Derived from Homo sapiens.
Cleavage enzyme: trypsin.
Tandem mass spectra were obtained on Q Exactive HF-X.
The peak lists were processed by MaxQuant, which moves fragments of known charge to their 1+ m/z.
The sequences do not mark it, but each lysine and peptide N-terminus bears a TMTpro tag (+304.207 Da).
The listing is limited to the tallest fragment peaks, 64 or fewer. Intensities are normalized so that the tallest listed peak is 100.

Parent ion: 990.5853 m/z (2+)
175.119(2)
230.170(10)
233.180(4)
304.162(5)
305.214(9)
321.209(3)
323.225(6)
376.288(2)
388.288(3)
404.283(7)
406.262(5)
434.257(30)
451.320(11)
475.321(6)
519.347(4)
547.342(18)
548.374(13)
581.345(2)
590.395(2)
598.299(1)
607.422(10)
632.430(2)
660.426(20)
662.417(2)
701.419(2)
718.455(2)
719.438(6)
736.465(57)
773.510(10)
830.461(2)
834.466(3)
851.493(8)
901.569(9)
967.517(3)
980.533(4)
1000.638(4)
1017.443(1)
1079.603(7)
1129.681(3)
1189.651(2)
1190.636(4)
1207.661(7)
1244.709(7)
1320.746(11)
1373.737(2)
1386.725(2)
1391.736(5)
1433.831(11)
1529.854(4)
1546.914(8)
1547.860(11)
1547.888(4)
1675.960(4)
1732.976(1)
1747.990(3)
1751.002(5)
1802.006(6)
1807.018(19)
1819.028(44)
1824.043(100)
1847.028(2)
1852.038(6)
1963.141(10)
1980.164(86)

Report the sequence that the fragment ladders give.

For the precursor at m/z 990.5853 in charge state 2+, the neutral mass is 1979.156 Da.

y ladder, starting at 19.018 for water plus a proton, read from the C-terminus:
y1 451.320: +432.302 = K(+304.21)
y2 607.422: +156.102 = R
y3 736.465: +129.043 = E
y4 851.493: +115.028 = D
y5 980.533: +129.040 = E
y6 1079.603: +99.070 = V
y7 1207.661: +128.058 = Q
y8 1320.746: +113.085 = L/I
y9 1433.831: +113.085 = L/I
y10 1546.914: +113.083 = L/I
End of the y ladder to MH+: 433.25 = E with the terminal +304.21

Beginning at a proton (1.007), read the b ions from the N-terminus:
b1 434.257: +433.250 = E with the terminal +304.21
b2 547.342: +113.085 = L/I
b3 660.426: +113.084 = L/I
b4 773.510: +113.084 = L/I
b5 901.569: +128.059 = Q
b6 1000.638: +99.069 = V
b7 1129.681: +129.043 = E
b8 1244.709: +115.028 = D
b10 1529.854: +285.145 = a gap consistent with E + R, or V + W
From the end of the b ladder to the whole peptide (MH+, less water): 432.30 = K(+304.21)

The peptide in the match is EILLQVEDERK, at 1979.155 Da by calculation. The steps do not tell L from I, so the letters chosen there are not shown by the ladders.

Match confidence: 99%
Annotated peaks:
  1980.164 p
  736.465 y3
  434.257 b1
  660.426 b3
  547.342 b2
  1320.746 y8
  1433.831 y9
  451.320 y1
  773.510 b4
  607.422 y2
  305.214 whole tag
  901.569 b5
  1546.914 y10
  851.493 y4
  1244.709 b8
  1207.661 y7
  1079.603 y6
  719.438 y3-NH3
  406.262 a1
  519.347 a2
  1190.636 y7-NH3
  1529.854 b10
  980.533 y5
  1000.638 b6
  834.466 y4-NH3
  1129.681 b7
  632.430 a3
  718.455 y3-H2O
  590.395 y2-NH3
  1189.651 y7-H2O